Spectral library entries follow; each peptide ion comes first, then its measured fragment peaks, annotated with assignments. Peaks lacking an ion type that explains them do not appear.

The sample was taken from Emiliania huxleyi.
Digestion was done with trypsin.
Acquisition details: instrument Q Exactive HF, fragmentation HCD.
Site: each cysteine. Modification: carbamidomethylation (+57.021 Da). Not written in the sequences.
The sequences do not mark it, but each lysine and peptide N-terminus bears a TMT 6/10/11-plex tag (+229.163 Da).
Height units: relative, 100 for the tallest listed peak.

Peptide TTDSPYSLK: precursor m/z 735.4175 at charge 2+
```
	136.076 | 5% = imm Y
	230.171 | 100% = cleaved tag
	303.223 | 8% = a1
	331.218 | 14% = b1
	376.276 | 40% = y1
	404.271 | 3% = a2
	432.266 | 6% = b2
	489.360 | 10% = y2
	547.293 | 45% = b3
	576.393 | 11% = y3
	634.325 | 7% = b4
	739.457 | 3% = y4
	836.509 | 10% = y5
	894.440 | 3% = b6
	923.542 | 14% = y6
	953.476 | 2% = a7
	963.462 | 3% = b7-H2O
	981.471 | 2% = b7
```
Certainty: high

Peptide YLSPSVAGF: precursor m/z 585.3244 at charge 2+
```
	120.081 | 100% = imm F
	136.076 | 4% = imm Y
	143.118 | 3% = internal VA-CO
	157.097 | 3% = internal SP-CO
	166.087 | 87% = y1
	167.082 | 18% = internal SP-H2O
	171.113 | 4% = internal VA
	185.092 | 5% = internal SP
	201.124 | 2% = internal LS
	205.097 | 2% = y2-H2O
	223.108 | 35% = y2
	230.170 | 55% = cleaved tag
	294.145 | 2% = y3
	365.239 | 12% = a1
	393.234 | 36% = b1
	478.323 | 7% = a2
	506.318 | 32% = b2
	565.355 | 5% = a3
	575.340 | 22% = b3-H2O
	593.350 | 43% = b3
	749.440 | 6% = a5
	759.424 | 33% = b5-H2O
	777.435 | 17% = b5
	848.509 | 3% = a6
	876.503 | 2% = b6
```
Certainty: high

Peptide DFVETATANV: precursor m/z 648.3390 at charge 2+
```
	102.055 | 10% = imm E
	120.081 | 13% = imm F
	214.119 | 8% = y2-H2O
	215.103 | 49% = y2-NH3
	230.170 | 93% = cleaved tag
	232.129 | 24% = y2
	345.197 | 43% = b1
	464.271 | 17% = a2
	492.266 | 75% = b2
	563.339 | 16% = a3
	591.334 | 100% = b3
	692.382 | 9% = a4
	720.377 | 77% = b4
	803.414 | 28% = b5-H2O
	821.424 | 20% = b5
	874.454 | 7% = b6-H2O
	892.462 | 12% = b6
	975.500 | 13% = b7-H2O
```
Certainty: high